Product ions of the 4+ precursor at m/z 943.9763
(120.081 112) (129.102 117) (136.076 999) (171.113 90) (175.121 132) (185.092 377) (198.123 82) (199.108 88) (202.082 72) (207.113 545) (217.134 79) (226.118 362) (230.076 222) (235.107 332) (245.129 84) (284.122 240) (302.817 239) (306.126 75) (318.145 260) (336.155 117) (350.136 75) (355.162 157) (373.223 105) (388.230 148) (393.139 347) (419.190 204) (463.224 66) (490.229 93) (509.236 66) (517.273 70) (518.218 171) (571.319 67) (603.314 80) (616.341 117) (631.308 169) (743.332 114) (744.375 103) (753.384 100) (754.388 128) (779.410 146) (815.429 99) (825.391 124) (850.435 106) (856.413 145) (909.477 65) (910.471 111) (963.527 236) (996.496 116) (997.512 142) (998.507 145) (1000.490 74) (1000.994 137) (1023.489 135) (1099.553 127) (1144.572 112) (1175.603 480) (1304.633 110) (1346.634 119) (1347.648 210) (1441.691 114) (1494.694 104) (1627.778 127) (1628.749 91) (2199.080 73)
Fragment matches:
136.076 → Imm-Y
207.113 → a2
1175.603 → y11
226.118 → internal-PQ
235.107 → b2
318.145 → b3-18
284.122 → internal-PAD
963.527 → y9
419.190 → b4-18
631.308 → internal-PADAYL
355.162 → internal-PADA
388.230 → y4
779.410 → y7
1000.994 → y18^2+ M+1
175.121 → y1
1627.778 → y15
1099.553 → y20^2+
616.341 → y6
336.155 → b3
1441.691 → y13
120.081 → Imm-F
1304.633 → y12
850.435 → y8
373.223 → internal-PFK
171.113 → internal-AV
199.108 → internal-TP
245.129 → internal-PF
198.123 → internal-PQ-28
217.134 → internal-PF-28
350.136 → internal-DAY
1000.490 → y18^2+
517.273 → y5
571.319 → internal-PTPFK
509.236 → internal-PQPAD
Ranking:
1. AYTTPQPADAYLIAVPTPFKGEHEPDLAYVEAAAR - 90%
PTMs: none
Precursor mass error: -0.6 ppm
Share of listed intensity explained: 61%
Backbone bonds with an ion: 15 of 34
From protein: UDP-N-acetyl-D-mannosamine dehydrogenase (rffD, B4F1W0)
Species: Proteus mirabilis

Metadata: The study covers Candida albicans and Proteus mirabilis HI4320. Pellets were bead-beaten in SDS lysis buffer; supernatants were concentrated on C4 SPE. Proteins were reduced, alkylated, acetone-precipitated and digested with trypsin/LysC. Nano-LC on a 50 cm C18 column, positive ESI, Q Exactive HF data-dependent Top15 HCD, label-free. The sample: strain: HI4320; medium: KBM cell culture medium; treatment: none (unconditioned medium); time: 5 h. Enzymatic digestion was performed using trypsin. Instrument | Q Exactive HF.